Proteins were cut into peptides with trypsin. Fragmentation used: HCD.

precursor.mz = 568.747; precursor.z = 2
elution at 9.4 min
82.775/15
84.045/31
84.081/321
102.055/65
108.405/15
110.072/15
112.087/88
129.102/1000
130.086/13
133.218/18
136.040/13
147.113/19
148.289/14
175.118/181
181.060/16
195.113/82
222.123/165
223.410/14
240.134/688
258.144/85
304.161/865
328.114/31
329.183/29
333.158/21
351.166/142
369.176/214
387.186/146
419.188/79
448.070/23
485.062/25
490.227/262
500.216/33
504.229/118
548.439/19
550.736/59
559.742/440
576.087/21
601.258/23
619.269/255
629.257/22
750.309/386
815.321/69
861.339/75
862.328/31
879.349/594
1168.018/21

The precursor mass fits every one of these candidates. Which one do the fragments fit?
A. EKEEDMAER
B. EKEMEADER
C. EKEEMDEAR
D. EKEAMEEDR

Choice B (EKEMEADER). How many b and y ions match? 7 for A, 10 for B, 7 for C and 7 for D.

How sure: 0.99
Fragment matches:
  84.045 Imm-E-H2O
  84.081 Imm-K-NH3
  102.055 a1
  112.087 Imm-R-NH3
  175.118 y1
  240.134 b2-H2O
  258.144 b2
  304.161 y2
  369.176 b3-H2O
  387.186 b3
  419.188 y3
  490.227 y4
  500.216 b4-H2O
  504.229 y8 2+
  559.742 precursor-H2O 2+
  601.258 y5-H2O
  619.269 y5
  629.257 b5-H2O
  750.309 y6
  815.321 b7-H2O
  861.339 y7-H2O
  862.328 y7-NH3
  879.349 y7